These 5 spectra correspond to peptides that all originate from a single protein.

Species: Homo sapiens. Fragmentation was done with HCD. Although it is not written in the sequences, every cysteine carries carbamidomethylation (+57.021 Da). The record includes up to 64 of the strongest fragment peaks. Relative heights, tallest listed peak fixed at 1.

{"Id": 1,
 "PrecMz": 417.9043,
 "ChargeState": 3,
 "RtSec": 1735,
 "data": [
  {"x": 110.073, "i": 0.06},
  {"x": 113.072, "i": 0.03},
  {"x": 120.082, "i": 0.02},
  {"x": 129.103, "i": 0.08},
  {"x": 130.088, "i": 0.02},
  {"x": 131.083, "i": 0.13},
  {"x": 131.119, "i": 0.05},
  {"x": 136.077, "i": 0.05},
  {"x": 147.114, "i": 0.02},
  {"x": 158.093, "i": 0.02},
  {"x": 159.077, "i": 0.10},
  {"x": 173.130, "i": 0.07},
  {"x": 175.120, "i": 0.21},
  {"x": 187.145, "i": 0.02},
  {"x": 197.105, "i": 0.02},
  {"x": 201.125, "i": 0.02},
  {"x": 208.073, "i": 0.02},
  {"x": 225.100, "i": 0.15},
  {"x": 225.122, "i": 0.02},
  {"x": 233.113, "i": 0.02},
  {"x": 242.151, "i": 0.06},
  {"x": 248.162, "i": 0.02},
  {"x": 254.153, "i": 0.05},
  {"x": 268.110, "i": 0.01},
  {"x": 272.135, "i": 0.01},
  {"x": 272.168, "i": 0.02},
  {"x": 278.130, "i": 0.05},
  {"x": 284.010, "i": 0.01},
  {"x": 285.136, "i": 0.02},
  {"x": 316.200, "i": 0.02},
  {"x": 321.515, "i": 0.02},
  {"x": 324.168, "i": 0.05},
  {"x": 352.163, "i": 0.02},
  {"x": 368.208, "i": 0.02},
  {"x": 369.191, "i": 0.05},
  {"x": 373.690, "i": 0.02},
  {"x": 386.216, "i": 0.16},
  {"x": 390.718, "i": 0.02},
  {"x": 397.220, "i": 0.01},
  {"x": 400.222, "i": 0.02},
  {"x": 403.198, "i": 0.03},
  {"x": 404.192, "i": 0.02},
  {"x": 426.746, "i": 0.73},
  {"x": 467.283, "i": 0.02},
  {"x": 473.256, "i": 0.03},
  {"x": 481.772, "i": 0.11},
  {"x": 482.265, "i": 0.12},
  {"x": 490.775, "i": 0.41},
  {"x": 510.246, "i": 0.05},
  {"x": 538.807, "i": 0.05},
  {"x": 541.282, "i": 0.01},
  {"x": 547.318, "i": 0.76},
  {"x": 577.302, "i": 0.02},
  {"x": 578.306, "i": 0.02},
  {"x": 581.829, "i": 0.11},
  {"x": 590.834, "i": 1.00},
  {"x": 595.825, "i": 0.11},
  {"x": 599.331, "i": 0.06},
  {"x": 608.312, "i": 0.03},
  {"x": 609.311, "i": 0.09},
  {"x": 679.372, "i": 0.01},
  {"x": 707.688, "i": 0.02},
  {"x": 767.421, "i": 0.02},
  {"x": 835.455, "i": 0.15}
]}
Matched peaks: 175.120 y1 +R, 386.216 y3 +PN, 599.331 y5 +NV, 426.746 y7++ +PR, 490.775 y8++ +Q, 547.318 y9++ +L, 590.834 y10++ +S, 159.077 b2 +AS, 400.222 b4 +LQ, 767.421 b7 +PRN, 158.093 y1-NH3, 272.135 y2-NH3, 368.208 y3-H2O, 369.191 y3-NH3, 835.455 y7-NH3, 482.265 y8-NH3++, 538.807 y9-NH3++, 581.829 y10-H2O++, 254.153 b3-H2O, 131.083 a2, 173.130 int. SL-CO, 201.125 int. SL, 242.151 int. LQ
Match: ASLQPRNVPNR 0.99

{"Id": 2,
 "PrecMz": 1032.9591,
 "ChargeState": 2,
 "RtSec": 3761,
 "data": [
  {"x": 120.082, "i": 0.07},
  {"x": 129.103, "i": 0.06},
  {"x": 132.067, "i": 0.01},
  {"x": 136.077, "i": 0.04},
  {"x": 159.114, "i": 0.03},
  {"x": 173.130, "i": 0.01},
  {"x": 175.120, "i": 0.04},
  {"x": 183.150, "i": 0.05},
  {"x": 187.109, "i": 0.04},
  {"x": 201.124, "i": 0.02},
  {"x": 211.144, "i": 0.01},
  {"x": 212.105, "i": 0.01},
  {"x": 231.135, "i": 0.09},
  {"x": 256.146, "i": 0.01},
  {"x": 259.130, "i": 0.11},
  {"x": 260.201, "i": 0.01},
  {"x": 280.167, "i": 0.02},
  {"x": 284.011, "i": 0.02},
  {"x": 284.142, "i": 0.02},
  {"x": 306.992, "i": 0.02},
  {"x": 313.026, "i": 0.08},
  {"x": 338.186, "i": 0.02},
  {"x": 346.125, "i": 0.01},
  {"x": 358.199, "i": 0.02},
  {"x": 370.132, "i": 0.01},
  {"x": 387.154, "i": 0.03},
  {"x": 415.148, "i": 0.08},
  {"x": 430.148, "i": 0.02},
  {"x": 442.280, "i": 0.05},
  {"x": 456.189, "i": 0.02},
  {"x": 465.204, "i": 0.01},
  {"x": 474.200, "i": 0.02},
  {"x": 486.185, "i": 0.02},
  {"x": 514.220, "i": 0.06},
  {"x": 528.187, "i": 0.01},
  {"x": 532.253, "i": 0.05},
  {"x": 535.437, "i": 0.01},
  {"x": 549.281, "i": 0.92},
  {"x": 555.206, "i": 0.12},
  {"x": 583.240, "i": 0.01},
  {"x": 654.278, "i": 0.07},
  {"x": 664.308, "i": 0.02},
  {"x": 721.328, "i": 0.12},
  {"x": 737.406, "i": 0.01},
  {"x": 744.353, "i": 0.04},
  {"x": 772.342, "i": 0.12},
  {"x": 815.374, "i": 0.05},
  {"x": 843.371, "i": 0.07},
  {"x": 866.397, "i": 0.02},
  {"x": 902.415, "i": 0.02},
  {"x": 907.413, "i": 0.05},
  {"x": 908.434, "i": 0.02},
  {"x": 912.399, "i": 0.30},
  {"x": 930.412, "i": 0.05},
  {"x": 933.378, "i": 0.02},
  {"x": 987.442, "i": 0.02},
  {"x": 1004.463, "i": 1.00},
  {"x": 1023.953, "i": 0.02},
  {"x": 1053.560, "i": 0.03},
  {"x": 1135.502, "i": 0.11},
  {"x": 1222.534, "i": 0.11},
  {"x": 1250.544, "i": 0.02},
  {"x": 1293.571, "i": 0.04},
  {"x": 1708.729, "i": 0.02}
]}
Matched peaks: 175.120 y1 +R, 338.186 y2 +Y, 549.281 y4 +PN, 664.308 y5 +D, 721.328 y6 +G, 907.413 y7 +W, 1004.463 y8 +P, 1135.502 y9 +M, 1222.534 y10 +S, 1293.571 y11 +A, 912.399 y15++, 772.342 b6, 930.412 b8 +AS, 532.253 y4-NH3, 987.442 y8-NH3, 744.353 a6, 1023.953 p-H2O++, 183.150 int. PI-CO, 211.144 int. PI, 212.105 int. PN, 256.146 int. PW-CO, 284.142 int. PW, 456.189 int. PWGD, 136.077 imm Y
Match: (+43.01)-VVCPICASMPWGDPNYR 0.99

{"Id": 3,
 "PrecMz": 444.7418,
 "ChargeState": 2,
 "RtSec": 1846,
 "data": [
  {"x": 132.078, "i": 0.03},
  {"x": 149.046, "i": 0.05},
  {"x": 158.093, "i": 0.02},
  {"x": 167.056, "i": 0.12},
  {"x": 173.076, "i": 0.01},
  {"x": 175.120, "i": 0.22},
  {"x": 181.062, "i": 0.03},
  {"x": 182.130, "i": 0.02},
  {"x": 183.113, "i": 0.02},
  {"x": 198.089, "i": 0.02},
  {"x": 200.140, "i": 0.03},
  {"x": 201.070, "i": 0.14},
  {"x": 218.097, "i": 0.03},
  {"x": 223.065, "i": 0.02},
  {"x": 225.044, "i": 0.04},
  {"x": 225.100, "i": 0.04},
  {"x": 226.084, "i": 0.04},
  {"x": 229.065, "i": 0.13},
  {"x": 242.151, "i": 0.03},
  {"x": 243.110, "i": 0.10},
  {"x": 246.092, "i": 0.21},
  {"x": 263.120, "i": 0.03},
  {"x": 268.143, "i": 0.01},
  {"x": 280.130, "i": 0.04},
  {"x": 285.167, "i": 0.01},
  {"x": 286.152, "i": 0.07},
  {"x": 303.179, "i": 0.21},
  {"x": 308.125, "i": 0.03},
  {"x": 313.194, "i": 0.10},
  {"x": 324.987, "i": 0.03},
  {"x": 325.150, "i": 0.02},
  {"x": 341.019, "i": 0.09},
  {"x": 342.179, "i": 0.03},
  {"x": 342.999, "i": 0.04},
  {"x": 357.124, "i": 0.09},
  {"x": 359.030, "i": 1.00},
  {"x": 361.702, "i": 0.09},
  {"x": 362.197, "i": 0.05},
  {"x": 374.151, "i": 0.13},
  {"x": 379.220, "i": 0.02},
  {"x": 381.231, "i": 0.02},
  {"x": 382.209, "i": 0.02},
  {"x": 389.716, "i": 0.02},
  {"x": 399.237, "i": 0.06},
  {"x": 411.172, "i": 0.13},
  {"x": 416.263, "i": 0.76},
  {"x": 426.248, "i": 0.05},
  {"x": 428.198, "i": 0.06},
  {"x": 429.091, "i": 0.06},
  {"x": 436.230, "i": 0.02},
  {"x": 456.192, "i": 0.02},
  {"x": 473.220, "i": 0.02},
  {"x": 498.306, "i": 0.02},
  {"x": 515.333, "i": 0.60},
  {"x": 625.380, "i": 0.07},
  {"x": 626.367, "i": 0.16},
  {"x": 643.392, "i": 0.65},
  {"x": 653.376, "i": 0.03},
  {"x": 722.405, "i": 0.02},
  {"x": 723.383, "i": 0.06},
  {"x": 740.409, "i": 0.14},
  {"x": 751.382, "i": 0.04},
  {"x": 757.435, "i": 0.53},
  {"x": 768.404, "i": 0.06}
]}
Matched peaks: 175.120 y1 +R, 303.179 y2 +Q, 416.263 y3 +L, 515.333 y4 +V, 643.392 y5 +Q, 757.435 y6 +N, 379.220 y6++, 246.092 b2 +MN, 374.151 b3 +Q, 473.220 b4 +V, 158.093 y1-NH3, 285.167 y2-H2O, 286.152 y2-NH3, 399.237 y3-NH3, 498.306 y4-NH3, 626.367 y5-NH3, 740.409 y6-NH3, 229.065 b2-NH3, 357.124 b3-NH3, 456.192 b4-NH3, 218.097 a2, 436.230 p-NH3++, 242.151 int. LQ, 243.110 int. NQ, 342.179 int. NQV
Match: MNQVLQR 0.99

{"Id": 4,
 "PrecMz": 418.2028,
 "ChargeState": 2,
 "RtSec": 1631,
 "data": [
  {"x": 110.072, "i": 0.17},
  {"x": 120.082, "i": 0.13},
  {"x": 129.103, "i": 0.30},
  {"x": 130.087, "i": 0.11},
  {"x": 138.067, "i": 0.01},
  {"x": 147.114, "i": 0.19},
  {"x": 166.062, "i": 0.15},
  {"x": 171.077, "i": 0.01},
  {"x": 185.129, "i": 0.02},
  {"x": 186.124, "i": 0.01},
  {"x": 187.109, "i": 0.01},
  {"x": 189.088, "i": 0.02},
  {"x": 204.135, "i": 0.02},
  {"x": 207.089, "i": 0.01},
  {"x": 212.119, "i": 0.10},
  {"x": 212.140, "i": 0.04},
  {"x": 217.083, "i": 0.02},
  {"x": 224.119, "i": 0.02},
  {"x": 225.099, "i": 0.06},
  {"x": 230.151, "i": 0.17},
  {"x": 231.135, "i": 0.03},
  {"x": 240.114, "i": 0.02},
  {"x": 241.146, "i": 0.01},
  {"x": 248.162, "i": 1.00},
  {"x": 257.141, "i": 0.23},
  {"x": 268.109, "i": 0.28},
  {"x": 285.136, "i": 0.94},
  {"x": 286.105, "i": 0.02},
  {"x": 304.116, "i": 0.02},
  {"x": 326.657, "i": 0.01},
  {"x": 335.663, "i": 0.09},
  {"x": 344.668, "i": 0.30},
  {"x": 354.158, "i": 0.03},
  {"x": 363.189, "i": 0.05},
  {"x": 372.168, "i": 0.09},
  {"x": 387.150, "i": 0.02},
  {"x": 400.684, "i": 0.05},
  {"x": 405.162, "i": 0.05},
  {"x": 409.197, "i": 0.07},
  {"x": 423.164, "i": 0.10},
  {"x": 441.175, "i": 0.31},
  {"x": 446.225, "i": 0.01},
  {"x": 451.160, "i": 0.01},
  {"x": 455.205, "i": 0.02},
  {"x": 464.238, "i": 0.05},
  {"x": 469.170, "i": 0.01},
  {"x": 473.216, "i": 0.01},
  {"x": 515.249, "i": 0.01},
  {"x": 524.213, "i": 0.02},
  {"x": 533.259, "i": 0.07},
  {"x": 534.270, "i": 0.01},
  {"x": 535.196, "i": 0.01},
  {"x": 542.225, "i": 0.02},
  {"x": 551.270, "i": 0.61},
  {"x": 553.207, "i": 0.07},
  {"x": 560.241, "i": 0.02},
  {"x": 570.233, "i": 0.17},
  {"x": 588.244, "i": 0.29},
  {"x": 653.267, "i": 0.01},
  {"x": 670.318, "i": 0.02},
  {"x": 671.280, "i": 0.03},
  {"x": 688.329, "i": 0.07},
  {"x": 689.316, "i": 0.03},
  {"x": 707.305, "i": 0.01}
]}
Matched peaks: 147.114 y1 +K, 248.162 y2 +T, 363.189 y3 +D, 464.238 y4 +T, 551.270 y5 +S, 688.329 y6 +H, 344.668 y6++, 285.136 b2 +FH, 372.168 b3 +S, 473.216 b4 +T, 588.244 b5 +D, 129.103 y1-H2O, 130.087 y1-NH3, 230.151 y2-H2O, 231.135 y2-NH3, 446.225 y4-H2O, 533.259 y5-H2O, 670.318 y6-H2O, 335.663 y6-H2O++, 354.158 b3-H2O, 455.205 b4-H2O, 570.233 b5-H2O, 671.280 b6-H2O, 257.141 a2, 409.197 p-H2O++, 171.077 int. ST-H2O, 189.088 int. ST, 207.089 int. HS-H2O, 217.083 int. TD, 225.099 int. HS, 286.105 int. STD-H2O, 304.116 int. STD, 405.162 int. STDT, 441.175 int. HSTD, 110.072 imm H, 120.082 imm F
Match: FHSTDTK 0.99

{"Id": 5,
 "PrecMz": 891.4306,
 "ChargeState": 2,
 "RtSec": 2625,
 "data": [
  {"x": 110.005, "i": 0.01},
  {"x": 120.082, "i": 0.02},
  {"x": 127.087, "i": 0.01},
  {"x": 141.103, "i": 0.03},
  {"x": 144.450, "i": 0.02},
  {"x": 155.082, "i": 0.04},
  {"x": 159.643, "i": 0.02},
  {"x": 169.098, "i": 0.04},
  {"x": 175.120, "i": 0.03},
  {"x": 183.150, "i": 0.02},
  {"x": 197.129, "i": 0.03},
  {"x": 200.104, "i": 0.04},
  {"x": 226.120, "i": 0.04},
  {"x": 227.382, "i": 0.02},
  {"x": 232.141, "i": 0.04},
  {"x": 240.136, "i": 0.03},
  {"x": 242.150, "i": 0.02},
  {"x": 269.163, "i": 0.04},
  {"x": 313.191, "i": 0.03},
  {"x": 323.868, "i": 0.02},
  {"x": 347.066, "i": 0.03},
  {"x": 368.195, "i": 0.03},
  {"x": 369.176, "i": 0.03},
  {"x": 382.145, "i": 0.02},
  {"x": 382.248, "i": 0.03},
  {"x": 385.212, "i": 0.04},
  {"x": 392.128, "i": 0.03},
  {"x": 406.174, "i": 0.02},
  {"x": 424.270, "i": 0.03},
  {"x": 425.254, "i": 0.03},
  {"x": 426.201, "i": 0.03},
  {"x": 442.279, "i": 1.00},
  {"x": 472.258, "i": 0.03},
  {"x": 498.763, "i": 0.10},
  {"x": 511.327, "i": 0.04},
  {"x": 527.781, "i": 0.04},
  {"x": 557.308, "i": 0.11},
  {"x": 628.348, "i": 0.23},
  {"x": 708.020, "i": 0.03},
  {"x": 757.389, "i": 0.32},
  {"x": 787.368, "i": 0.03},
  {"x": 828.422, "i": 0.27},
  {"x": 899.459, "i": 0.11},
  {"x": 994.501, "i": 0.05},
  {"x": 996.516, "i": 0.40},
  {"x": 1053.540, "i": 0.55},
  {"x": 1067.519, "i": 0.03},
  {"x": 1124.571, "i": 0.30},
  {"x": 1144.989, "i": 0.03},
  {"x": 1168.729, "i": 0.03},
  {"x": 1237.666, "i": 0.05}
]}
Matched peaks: 175.120 y1 +R, 232.141 y2 +G, 442.279 y4 +PL, 557.308 y5 +D, 628.348 y6 +A, 757.389 y7 +E, 828.422 y8 +A, 899.459 y9 +A, 996.516 y10 +P, 498.763 y10++, 1053.540 y11 +G, 1124.571 y12 +A, 1237.666 y13 +L, 424.270 y4-H2O, 425.254 y4-NH3, 127.087 int. GP-CO, 141.103 int. PA-CO, 155.082 int. GP, 169.098 int. PA, 200.104 int. AQ, 226.120 int. AGP, 240.136 int. PAA, 242.150 int. QL, 313.191 int. AQL, 369.176 int. PAAE
Match: CGGAAQLAGPAAEADPLGR 0.90

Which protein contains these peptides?
E3 ubiquitin-protein ligase RNF114 (RNF114, Q9Y508).

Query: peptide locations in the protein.
CGGAAQLAGPAAEADPLGR (8-26), ASLQPRNVPNR (128-138), FHSTDTK (163-169), VVCPICASMPWGDPNYR (171-187), MNQVLQR (217-223).

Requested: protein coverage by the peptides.
27% (61 of 228 residues).